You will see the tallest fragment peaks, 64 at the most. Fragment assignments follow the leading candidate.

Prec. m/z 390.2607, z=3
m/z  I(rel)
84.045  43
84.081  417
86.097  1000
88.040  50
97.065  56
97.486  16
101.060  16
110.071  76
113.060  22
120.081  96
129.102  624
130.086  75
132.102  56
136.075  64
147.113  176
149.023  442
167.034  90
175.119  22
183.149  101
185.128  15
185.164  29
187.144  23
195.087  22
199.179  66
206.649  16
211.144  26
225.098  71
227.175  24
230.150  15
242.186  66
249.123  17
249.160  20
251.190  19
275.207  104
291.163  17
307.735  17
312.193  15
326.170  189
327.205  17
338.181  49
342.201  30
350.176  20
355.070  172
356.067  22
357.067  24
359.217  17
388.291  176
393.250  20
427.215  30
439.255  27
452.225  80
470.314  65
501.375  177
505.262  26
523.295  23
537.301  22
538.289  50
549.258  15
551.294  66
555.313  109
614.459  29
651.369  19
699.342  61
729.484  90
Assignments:
| m/z | ion |
|---|---|
| 147.11 | y1 |
| 275.21 | y2 |
| 388.29 | y3 |
| 501.38 | y4 |
| 251.19 | y4^2+ |
| 614.46 | y5 |
| 307.74 | y5^2+ |
| 729.48 | y6 |
| 470.31 | y8^2+ |
| 230.15 | b2 |
| 327.21 | b3 |
| 555.31 | b5 |
| 129.10 | y1-18 |
| 130.09 | y1-17 |
| 537.30 | b5-18 |
| 538.29 | b5-17 |
| 651.37 | b6-17 |
| 312.19 | int. TPL |
| 326.17 | int. PLD |
| 342.20 | int. LDI |
| 427.22 | int. TPLD |
| 439.26 | int. PLDI |
| 84.08 | imm(K-17) |
| 86.10 | imm(L/I) |
| 88.04 | imm(D) |
Ranking:
1. KTPLDILLKK (99%)
Modifications: none; Chemical formula: C55H101N13O14; Matched intensity: 63%; Cleavages seen: 8 of 9; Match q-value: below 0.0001; Species: Saccharomyces cerevisiae; Precursor neutral mass: 1167.760 Da

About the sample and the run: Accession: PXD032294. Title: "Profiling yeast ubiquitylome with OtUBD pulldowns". The sample was obtained from Saccharomyces cerevisiae. Conditions of this sample: material: whole cell lysate, affinity pulldown eluate; medium: YPD; time: mid-exponential phase. Protease for the digest: trypsin. Mass spectrometer: Q Exactive.